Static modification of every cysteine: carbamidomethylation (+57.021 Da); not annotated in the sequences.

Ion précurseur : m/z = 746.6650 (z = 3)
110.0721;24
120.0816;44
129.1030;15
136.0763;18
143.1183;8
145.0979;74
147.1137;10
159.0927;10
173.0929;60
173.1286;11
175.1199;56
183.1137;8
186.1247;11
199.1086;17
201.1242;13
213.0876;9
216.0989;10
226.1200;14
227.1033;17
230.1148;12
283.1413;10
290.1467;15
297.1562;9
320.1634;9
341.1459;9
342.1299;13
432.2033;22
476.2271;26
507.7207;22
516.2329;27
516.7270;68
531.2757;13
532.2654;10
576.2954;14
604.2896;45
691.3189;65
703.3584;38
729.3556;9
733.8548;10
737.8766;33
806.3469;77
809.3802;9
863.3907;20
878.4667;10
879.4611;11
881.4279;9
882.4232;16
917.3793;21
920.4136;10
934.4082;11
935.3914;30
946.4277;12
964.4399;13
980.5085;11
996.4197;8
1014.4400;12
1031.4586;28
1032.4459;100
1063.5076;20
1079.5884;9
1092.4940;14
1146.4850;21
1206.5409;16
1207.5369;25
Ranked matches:
  TAFFHVCTQNPQ[+0.9840]DSQWDR, 70%
  TAFFHVCTQN[+0.9840]PQDSQWDR, 25%
Positional isomers that this scan does not fully resolve.
From protein: Cyclic GMP-AMP synthase (CGAS, Q8N884)
Location: 440-457
Organism: Homo sapiens
Measured neutral mass: 2236.973 Da
Assigned peaks, assuming the first: y8 at 1032.4459 | y6 at 806.3469 | a2 at 145.0979 | y8 2+ at 516.7270 | y5 at 691.3189 | b2 at 173.0929 | y1 at 175.1199 | b5 at 604.2896 | immonium F at 120.0816 | b6 at 703.3584 | y7 at 935.3914 | y3 at 476.2271 | immonium H at 110.0721 | b7 2+ at 432.2033 | y8-H2O 2+ at 507.7207 | y9 at 1146.4850 | y7-H2O at 917.3793 | b7 at 863.3907 | int(PQ[+0.9840]) at 227.1033 | int(PQ[+0.9840]-CO) at 199.1086 | b10 at 1206.5409 | y2 at 290.1467 | b9 at 1092.4940 | a5 at 576.2954 | b8 at 964.4399 | int(PQ[+0.9840]D) at 342.1299 | int(FFHV) at 531.2757 | int(TQ) at 230.1148 | y8-H2O at 1014.4400 | b8-H2O at 946.4277 | immonium W at 159.0927 | int(SQ) at 216.0989 | b3 at 320.1634 | int(NPQ[+0.9840]) at 341.1459

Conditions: The analysed material came from Homo sapiens. The digestion used trypsin. The instrument was Q Exactive, and the fragmentation method was HCD.